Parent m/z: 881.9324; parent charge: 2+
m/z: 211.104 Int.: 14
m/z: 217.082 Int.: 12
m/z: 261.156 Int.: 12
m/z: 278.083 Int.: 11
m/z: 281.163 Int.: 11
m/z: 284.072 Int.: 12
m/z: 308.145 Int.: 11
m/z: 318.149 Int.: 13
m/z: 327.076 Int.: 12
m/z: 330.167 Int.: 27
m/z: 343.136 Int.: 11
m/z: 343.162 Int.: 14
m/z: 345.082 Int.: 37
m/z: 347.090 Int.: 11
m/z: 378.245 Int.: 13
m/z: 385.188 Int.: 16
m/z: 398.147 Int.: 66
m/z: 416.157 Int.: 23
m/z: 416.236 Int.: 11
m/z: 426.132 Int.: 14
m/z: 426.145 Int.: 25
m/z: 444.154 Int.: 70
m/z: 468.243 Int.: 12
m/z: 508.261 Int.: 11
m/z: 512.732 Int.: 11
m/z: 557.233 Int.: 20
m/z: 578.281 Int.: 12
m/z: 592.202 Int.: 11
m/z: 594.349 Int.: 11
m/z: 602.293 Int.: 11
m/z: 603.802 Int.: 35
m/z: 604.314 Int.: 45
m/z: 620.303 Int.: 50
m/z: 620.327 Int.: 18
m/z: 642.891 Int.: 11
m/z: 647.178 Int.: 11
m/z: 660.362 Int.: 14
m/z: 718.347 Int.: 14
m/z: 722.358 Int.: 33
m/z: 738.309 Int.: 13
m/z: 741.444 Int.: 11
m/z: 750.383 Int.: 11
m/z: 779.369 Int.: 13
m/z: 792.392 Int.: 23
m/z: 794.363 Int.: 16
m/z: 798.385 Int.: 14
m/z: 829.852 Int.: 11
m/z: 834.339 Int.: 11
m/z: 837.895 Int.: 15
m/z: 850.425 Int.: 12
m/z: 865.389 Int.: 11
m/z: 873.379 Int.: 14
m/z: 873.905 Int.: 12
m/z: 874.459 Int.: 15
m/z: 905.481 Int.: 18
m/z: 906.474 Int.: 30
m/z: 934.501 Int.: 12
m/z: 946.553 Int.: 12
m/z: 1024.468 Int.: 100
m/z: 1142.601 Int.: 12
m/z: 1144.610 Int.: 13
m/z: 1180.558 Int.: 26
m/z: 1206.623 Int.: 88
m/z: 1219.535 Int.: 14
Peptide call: C[Carbamidomethyl]N[Ammonia-loss]SVLPGFIATPM[Oxidation]TQK (unlikely)
Neutral mass: 1761.850 Da
Marked peaks: 327.076: b3-H2O, 345.082: b3, 416.157: a4, 426.145: b4-H2O, 444.154: b4, 557.233: b5, 602.293: y5-H2O, 603.802: y11^2+, 620.303: y5, 660.362: y12^2+, 792.392: y7, 905.481: y8, 1206.623: y11

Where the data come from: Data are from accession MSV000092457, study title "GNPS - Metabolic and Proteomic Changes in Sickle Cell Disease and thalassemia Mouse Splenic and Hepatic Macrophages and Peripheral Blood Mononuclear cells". The origin of the sample is Mus musculus. Sample conditions: material: spleen macrophages; health: beta-thalassemia; genotype: Hbbth3/+ (heterozygous beta1/beta2 globin deletion). The protein sample was treated with trypsin for digestion. What were the spectra measured on? timsTOF Pro 2.